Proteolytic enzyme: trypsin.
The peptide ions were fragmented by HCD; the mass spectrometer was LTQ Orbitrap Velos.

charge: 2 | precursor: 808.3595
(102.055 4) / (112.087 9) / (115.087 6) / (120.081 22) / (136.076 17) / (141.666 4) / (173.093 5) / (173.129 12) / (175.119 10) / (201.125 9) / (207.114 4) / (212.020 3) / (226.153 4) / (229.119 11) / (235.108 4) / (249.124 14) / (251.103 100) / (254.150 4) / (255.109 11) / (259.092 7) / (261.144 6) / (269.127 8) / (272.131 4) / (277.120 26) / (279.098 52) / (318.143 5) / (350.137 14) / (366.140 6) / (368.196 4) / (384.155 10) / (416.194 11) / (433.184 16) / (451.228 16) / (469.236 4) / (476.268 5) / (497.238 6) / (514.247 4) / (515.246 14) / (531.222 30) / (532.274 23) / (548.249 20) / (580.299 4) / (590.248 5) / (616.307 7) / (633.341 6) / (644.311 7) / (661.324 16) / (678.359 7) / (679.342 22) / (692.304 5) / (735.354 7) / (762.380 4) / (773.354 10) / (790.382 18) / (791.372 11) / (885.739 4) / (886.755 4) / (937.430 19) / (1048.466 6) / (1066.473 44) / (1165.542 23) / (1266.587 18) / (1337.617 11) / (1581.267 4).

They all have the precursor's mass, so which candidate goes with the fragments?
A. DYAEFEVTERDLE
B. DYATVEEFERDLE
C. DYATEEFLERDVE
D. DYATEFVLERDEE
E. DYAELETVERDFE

B
In terms of matched b and y ions, the counts are 8 for A, 10 for B, 5 for C, 7 for D and 5 for E.

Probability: 99%
Peak identities:
imm E	102.055
imm R-17	112.087
imm F	120.081
imm Y	136.076
internal AT	173.093
internal TV-28	173.129
internal TV	201.125
internal YA-28	207.114
internal VE	229.119
internal YA	235.108
internal EF-28	249.124
a(2)	251.103
internal EE	259.092
y(2)	261.144
internal EF	277.120
b(2)	279.098
b(3)	350.137
y(4)-17	515.246
y(4)	532.274
internal FERD	548.249
y(5)	661.324
y(6)-18	790.382
y(6)-18 isotope	791.372
y(7)	937.430
y(8)-18	1048.466
y(8)	1066.473
y(9)	1165.542
y(10)	1266.587
y(11)	1337.617